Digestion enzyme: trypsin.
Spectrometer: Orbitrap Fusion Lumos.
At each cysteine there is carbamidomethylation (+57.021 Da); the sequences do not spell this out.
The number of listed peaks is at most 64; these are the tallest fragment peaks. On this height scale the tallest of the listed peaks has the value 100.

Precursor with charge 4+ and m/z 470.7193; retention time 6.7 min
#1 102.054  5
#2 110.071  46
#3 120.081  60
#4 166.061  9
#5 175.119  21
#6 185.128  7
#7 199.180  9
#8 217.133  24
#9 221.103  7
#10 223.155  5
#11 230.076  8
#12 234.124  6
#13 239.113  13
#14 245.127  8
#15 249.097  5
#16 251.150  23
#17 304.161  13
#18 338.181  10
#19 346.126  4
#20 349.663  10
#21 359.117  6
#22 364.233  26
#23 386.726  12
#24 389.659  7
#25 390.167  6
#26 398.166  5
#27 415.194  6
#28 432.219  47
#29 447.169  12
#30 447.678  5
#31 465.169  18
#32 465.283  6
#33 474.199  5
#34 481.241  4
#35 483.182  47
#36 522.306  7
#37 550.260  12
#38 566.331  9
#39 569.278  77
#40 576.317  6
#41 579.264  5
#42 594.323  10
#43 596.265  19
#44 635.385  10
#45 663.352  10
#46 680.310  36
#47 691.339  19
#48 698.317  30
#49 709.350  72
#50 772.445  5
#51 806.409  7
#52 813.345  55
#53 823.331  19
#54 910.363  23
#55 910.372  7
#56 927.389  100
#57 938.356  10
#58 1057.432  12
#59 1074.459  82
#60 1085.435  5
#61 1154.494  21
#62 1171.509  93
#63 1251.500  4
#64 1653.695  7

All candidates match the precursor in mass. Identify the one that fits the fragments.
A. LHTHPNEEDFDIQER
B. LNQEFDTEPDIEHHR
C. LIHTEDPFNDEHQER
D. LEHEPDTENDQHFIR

The answer is C, LIHTEDPFNDEHQER. Matched b and y ions stand at 6 for A, 3 for B, 16 for C and 1 for D.

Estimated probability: 99%
Peaks accounted for:
102.054,imm(E)
110.071,imm(H)
120.081,imm(F)
175.119,y_1+
199.180,a_2+
217.133,internal PF-CO
221.103,internal HT-H2O
223.155,internal IH-CO
230.076,internal ND
239.113,internal HT
245.127,internal PF
251.150,internal IH
304.161,y_2+
346.126,internal TED
349.663,y_5++
359.117,internal NDE
364.233,b_3+
415.194,y_3-NH3+
432.219,y_3+
465.283,b_4+
474.199,internal DPFN
481.241,internal IHTE
483.182,internal HTED
566.331,a_5+
569.278,y_4+
576.317,b_5-H2O+
594.323,b_5+
680.310,y_5-H2O+
691.339,b_6-H2O+
698.317,y_5+
709.350,b_6+
806.409,b_7+
813.345,y_6+
910.363,y_7-NH3+
927.389,y_7+
1057.432,y_8-NH3+
1074.459,y_8+
1171.509,y_9+
1653.695,y_13+